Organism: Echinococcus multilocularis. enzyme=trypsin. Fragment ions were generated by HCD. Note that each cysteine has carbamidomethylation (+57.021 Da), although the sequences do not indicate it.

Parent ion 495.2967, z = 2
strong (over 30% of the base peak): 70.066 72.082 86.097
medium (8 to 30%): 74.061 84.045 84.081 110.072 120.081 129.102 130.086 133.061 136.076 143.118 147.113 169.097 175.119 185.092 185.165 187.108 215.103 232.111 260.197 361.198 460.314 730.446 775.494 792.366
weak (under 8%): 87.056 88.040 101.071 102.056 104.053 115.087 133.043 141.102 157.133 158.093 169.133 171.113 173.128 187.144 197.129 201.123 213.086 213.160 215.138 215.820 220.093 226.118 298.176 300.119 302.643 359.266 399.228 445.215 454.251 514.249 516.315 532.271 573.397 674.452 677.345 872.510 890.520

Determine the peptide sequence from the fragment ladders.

The precursor has m/z 495.2967 and charge 2+, which gives a neutral mass of 988.579 Da.

Series: y; read from: C-terminus; start: water plus a proton (19.018):
y1 147.113: +128.095 = K
y2 260.197: +113.084 = L/I
y3 359.266: +99.069 = V
y4 460.314: +101.048 = T
y5 573.397: +113.083 = L/I
y6 674.452: +101.055 = T
y7 775.494: +101.042 = T
y8 890.520: +115.026 = D
Difference between MH+ and the last y ion: 99.07 = V

VDTTLTVLK is the matched peptide, and its calculated mass is 988.580 Da. The mass differences alone cannot distinguish L from I.

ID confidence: very strong, 99%
Explained peaks: 72.082 is imm. V, 86.097 is imm. L/I, 129.102 is y1-H2O, 187.108 is a2, 215.103 is b2, 147.113 is y1, 84.081 is imm. K-NH3, 260.197 is y2, 130.086 is y1-NH3, 460.314 is y4, 775.494 is y7, 74.061 is imm. T, 573.397 is y5, 890.520 is y8, 359.266 is y3, 674.452 is y6, 872.510 is y8-H2O, 88.040 is imm. D